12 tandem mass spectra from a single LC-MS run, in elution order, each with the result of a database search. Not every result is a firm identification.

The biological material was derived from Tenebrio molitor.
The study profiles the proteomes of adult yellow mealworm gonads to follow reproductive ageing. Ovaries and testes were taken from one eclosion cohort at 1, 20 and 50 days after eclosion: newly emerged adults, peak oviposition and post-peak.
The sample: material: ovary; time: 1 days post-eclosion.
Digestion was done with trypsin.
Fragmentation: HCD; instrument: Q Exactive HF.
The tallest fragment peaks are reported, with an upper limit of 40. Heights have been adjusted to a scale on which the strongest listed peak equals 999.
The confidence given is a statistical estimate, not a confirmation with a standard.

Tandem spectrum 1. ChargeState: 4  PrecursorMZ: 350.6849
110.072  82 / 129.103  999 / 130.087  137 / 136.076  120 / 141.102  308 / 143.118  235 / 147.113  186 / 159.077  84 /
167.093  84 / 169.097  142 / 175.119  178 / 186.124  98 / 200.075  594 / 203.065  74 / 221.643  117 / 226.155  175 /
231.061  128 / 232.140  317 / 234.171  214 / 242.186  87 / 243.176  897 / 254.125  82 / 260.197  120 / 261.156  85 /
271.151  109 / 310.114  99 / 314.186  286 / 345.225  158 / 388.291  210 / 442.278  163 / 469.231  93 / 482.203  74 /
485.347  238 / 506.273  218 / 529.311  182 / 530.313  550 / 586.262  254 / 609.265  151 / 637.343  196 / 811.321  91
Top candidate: NRE(cam)EVDDPKLK
Reliability: 0.35
Other possibilities: NREE(cam)VDDPKLK - 0.35
The fragments leave the site open.
Peak assignments (first sequence): y(1) at 147.11, y(2) at 260.20, y(3) at 388.29, y(4) at 485.35, y(4)(2+) at 243.18, b(2) at 271.15, b(4) at 586.26, y(1)-H2O at 129.10, y(1)-NH3 at 130.09, y(2)-H2O at 242.19, b(2)-NH3 at 254.13

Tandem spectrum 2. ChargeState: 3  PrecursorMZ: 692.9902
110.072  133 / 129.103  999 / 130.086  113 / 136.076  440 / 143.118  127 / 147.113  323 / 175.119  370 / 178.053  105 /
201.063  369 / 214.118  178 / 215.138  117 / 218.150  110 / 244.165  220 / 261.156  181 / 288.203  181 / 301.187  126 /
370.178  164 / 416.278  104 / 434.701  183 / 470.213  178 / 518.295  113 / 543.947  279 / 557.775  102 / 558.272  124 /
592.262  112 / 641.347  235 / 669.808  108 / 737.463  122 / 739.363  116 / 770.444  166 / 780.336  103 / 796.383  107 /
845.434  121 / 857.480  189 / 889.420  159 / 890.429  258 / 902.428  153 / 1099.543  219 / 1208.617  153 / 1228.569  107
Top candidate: not identified

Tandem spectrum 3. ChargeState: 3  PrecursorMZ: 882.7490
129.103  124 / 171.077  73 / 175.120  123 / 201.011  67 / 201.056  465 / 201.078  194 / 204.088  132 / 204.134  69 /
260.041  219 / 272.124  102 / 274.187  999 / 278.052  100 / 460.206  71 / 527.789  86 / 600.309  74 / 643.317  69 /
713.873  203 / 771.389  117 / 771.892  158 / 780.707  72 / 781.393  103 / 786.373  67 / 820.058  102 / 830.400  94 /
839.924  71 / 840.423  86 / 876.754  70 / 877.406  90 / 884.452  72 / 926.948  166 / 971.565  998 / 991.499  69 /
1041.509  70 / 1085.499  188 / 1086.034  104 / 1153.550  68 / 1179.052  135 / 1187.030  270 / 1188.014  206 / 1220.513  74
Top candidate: STTSTSTQSSHN(deam)SGLDVAQRPGGDVR
Reliability: 0.90
Share of listed intensity explained: 48%; Backbone bonds with an ion: 12 of 25; Protein's organism: Tenebrio molitor
Peak assignments: y(1) at 175.12, y(2) at 274.19, y(6) at 600.31, y(8) at 884.45, y(10)(2+) at 527.79, y(14)(2+) at 713.87, y(15)(2+) at 771.39, y(16)(2+) at 839.92, y(18)(2+) at 926.95, y(20)(2+) at 1041.51, y(23)(2+) at 1179.05, y(23)(3+) at 786.37, y(24)(3+) at 820.06, b(12) at 1220.51, b(24)(2+) at 1187.03, b(2)-H2O at 171.08, b(3)-H2O at 272.12, b(5)-H2O at 460.21, p-H2O(3+) at 876.75, y(15)(2+) isotope at 771.89, y(16)(2+) isotope at 840.42

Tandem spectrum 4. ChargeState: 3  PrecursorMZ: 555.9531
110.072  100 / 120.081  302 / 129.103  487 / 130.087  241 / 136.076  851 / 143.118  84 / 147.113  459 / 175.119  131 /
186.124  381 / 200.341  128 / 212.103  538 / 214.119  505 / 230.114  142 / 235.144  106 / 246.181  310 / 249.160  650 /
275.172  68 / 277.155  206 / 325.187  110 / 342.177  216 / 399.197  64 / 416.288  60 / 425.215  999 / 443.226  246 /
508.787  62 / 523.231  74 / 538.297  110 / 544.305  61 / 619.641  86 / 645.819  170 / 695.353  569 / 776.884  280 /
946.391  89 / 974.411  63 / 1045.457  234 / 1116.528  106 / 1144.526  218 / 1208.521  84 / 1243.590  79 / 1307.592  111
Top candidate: IYVNSDRE(cam)TDAVVK
Reliability: 0.15
Other possibilities: IYVNSDRETD(cam)AVVK - 0.10; IYVNSD(cam)RETDAVVK - 0.10
The fragments leave the site open.
Peak assignments (first sequence): y(1) at 147.11, y(2) at 246.18, y(4) at 416.29, y(11)(2+) at 645.82, y(12)(2+) at 695.35, y(13)(2+) at 776.88, b(2) at 277.16, y(1)-H2O at 129.10, y(1)-NH3 at 130.09, a(2) at 249.16, imm(Y) at 136.08

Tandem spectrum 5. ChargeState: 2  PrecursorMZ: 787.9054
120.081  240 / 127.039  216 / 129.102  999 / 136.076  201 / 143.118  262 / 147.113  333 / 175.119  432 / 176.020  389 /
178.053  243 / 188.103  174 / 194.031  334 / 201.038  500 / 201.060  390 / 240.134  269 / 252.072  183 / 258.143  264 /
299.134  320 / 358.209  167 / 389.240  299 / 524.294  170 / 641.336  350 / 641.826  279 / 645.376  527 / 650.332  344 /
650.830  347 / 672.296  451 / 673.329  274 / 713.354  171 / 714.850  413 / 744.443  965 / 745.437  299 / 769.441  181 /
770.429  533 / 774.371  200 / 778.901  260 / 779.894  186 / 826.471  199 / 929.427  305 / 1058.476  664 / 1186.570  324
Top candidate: REDVD(cam)SGLEKLEK
Reliability: 0.20
Other possibilities: RE(cam)DVDSGLEKLEK - 0.20; (cam)-REDVDSGLEKLEK - 0.15; RED(cam)VDSGLEKLEK - 0.15
The fragments leave the site open.
Peak assignments (first sequence): y(1) at 147.11, y(3) at 389.24, b(5) at 672.30, b(8) at 929.43, b(9) at 1058.48, b(10) at 1186.57, b(11)(2+) at 650.33, b(12)(2+) at 714.85, y(1)-H2O at 129.10, y(2)-H2O at 258.14, p-H2O(2+) at 778.90, b(11)(2+) isotope at 650.83

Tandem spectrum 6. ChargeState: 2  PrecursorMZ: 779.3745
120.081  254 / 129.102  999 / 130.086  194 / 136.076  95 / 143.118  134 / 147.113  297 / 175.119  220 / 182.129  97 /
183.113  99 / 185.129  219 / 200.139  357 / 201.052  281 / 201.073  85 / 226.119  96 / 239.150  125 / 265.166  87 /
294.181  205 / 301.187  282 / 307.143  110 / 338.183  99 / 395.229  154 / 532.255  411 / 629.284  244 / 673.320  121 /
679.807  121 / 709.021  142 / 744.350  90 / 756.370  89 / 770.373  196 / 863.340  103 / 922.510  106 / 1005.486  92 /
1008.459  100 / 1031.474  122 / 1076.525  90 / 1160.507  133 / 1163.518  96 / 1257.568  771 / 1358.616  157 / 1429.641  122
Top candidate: KATPEE(cam)TAYDTFK
Reliability: 0.65
Other possibilities: KATPE(cam)ETAYDTFK - 0.05
The fragments leave the site open.
Peak assignments (first sequence): y(1) at 147.11, y(2) at 294.18, y(3) at 395.23, y(5) at 673.32, y(6) at 744.35, y(8) at 1031.47, y(9) at 1160.51, y(10) at 1257.57, y(10)(2+) at 629.28, y(11) at 1358.62, y(11)(2+) at 679.81, y(12) at 1429.64, b(2) at 200.14, b(3) at 301.19, b(10) at 1163.52, y(1)-H2O at 129.10, y(1)-NH3 at 130.09, b(2)-H2O at 182.13, b(2)-NH3 at 183.11, p-H2O(2+) at 770.37, imm(F) at 120.08, imm(Y) at 136.08

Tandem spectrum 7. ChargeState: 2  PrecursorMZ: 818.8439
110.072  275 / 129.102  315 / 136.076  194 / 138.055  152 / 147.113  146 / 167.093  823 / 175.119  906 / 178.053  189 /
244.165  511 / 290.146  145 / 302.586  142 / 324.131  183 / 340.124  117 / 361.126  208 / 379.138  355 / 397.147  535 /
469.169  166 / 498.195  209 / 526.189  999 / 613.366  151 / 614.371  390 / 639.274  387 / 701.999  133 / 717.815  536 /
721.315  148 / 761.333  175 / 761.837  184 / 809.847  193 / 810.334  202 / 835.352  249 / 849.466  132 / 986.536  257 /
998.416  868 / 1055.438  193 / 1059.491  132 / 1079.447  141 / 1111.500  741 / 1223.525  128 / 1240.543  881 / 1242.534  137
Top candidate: no peptide assigned

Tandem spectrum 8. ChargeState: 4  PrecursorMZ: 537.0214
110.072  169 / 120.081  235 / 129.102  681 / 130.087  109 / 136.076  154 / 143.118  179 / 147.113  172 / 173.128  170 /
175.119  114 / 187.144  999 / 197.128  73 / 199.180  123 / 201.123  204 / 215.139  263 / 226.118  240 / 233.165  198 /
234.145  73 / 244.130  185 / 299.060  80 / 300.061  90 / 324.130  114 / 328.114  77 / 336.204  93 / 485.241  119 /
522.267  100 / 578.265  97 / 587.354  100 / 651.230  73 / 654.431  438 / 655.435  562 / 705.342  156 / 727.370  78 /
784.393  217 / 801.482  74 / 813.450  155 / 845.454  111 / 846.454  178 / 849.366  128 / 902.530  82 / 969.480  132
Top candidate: TLVVHADPDDLGQGGH(cam)ELSK
Reliability: 0.25
Other possibilities: TLVVHADPDDLGQGGHE(cam)LSK - 0.10
The fragments leave the site open.
Peak assignments (first sequence): y(1) at 147.11, y(2) at 234.15, y(6) at 727.37, y(7) at 784.39, y(9) at 969.48, y(9)(2+) at 485.24, y(13)(2+) at 705.34, y(16)(3+) at 578.27, b(2) at 215.14, y(1)-H2O at 129.10, y(1)-NH3 at 130.09, b(2)-H2O at 197.13, a(2) at 187.14, int(HAD) at 324.13, int(DPD) at 328.11, int(VVH) at 336.20, imm(H) at 110.07

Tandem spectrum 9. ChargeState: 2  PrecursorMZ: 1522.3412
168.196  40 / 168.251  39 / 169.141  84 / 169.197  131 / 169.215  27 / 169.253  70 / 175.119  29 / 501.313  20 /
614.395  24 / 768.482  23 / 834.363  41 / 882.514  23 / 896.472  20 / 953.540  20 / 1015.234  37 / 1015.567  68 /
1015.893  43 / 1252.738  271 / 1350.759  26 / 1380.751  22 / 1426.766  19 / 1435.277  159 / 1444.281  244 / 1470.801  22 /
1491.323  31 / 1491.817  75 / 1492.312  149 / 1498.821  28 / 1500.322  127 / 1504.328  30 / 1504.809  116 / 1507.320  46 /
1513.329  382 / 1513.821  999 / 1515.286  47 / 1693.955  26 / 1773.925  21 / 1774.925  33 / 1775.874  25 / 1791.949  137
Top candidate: not identified

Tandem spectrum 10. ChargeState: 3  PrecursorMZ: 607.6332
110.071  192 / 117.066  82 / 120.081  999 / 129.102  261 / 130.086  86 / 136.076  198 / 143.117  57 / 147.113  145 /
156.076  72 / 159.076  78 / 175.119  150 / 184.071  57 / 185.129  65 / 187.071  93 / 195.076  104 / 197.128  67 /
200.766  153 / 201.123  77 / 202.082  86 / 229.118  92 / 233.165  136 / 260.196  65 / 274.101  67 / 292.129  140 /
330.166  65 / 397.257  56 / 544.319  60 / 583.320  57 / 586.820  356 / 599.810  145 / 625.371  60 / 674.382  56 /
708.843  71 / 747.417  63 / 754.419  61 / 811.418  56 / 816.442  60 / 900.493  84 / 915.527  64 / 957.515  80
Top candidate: SGFIDASGEFQVE(cam)HIK
Reliability: 0.15
Other possibilities: SGFIDASGE(cam)FQVEHIK - 0.10; SGFID(cam)ASGEFQVEHIK - 0.05; (cam)-SGFIDASGEFQVEHIK - 0.05
The fragments leave the site open.
Peak assignments (first sequence): y(1) at 147.11, y(2) at 260.20, y(3) at 397.26, y(4) at 583.32, y(7) at 957.52, y(12)(2+) at 708.84, b(3) at 292.13, y(1)-H2O at 129.10, y(1)-NH3 at 130.09, a(2) at 117.07, int(AS) at 159.08, int(DA) at 187.07, int(ID-CO) at 201.12, int(ID) at 229.12, int(DAS) at 274.10, imm(H) at 110.07, imm(F) at 120.08

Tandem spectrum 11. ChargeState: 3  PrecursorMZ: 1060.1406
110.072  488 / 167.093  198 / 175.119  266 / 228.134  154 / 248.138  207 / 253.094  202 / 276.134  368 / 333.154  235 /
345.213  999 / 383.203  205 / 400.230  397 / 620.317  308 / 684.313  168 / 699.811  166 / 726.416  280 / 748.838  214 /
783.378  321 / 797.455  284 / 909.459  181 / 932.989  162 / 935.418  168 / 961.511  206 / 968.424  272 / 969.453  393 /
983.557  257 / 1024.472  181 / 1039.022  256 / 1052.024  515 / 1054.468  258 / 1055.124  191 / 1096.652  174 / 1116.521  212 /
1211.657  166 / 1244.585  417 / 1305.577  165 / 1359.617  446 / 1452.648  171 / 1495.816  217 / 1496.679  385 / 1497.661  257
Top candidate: (cam)-AFGVHDQSHSFQFHHDQFWYGYPQR
Reliability: 0.70
Peak assignments: y(1) at 175.12, y(3) at 400.23, y(5) at 620.32, y(6) at 783.38, y(7) at 969.45, y(8) at 1116.52, y(9) at 1244.59, y(10) at 1359.62, y(11) at 1496.68, y(11)(2+) at 748.84, y(20)(2+) at 1305.58, b(2) at 276.13, b(3) at 333.15, b(6) at 684.31, b(12)(2+) at 699.81, y(3)-NH3 at 383.20, a(2) at 248.14, p-NH3(3+) at 1054.47, int(HD) at 253.09, imm(H) at 110.07

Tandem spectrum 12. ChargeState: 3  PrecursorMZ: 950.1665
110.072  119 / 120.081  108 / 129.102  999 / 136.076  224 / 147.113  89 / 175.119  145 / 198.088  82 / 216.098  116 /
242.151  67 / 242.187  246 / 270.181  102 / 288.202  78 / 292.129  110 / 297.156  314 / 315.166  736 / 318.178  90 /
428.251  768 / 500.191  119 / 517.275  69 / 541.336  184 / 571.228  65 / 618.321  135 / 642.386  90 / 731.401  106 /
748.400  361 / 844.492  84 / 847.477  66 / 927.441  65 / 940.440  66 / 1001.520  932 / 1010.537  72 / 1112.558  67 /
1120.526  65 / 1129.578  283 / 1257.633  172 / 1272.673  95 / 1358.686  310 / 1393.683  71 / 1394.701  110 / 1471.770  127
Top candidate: IKN(deam)GILDQATIHEQYLYVPFSVGNK
Reliability: 0.65
Other possibilities: IKNGILDQATIHEQ(deam)YLYVPFSVGNK - 0.05
The fragments leave the site open.
Peak assignments (first sequence): y(1) at 147.11, y(3) at 318.18, y(7) at 748.40, y(8) at 847.48, y(9) at 1010.54, b(2) at 242.19, b(17)(2+) at 1001.52, y(1)-H2O at 129.10, imm(H) at 110.07, imm(F) at 120.08, imm(Y) at 136.08